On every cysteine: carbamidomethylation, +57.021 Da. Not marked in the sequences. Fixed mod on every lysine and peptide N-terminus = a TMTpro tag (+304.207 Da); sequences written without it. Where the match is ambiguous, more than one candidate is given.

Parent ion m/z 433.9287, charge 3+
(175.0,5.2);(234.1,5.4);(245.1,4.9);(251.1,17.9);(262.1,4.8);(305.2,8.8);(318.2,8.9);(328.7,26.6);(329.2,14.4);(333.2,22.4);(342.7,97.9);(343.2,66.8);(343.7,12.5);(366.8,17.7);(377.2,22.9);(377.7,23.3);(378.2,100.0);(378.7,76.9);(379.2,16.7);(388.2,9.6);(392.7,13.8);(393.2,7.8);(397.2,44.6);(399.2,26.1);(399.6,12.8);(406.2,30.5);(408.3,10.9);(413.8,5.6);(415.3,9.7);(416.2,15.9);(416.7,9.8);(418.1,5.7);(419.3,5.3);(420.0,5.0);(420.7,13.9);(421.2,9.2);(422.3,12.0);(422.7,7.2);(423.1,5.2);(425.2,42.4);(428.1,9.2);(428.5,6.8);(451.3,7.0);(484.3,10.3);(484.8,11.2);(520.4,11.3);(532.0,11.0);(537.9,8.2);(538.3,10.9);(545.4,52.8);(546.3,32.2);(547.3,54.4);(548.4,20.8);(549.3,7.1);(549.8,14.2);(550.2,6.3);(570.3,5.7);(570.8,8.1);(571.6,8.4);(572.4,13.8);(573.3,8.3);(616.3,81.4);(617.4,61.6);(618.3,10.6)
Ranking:
* EIHALVASR, high
Formula: C51[13C]7H99N15[15N]2O16
Theoretical neutral mass: 1298.7631 Da
Precursor mass error: +0.9 ppm
Bond coverage: 6 of 8
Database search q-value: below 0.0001
Protein: Putative membrane protein (KY5_2958, A0A291Q8Y0)
Measured neutral mass: 1298.764 Da
Order not shown by the fragments: E1-I2, L5-V6
Peaks accounted for: {"y1": 175.0, "y2-NH3": 245.1, "y2": 262.1, "y3": 333.2, "b3++": 342.7, "y7++": 377.2, "b4++": 378.2, "a1": 406.2, "precursor-H2O+++": 428.1, "b6++": 484.3, "y5": 545.4, "b2": 547.3, "b2 13C": 548.4, "y6": 616.3}

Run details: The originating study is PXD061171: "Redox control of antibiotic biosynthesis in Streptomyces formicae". The sample analysed here came from Streptomyces formicae. Sample details: material: whole-cell biomass; medium: SFM agar; time: 5 days growth. Proteolysis: trypsin. The mass spectrometer used was Orbitrap Eclipse, with CID as the fragmentation method. MS2 resolution: low (0.5 m/z tolerance).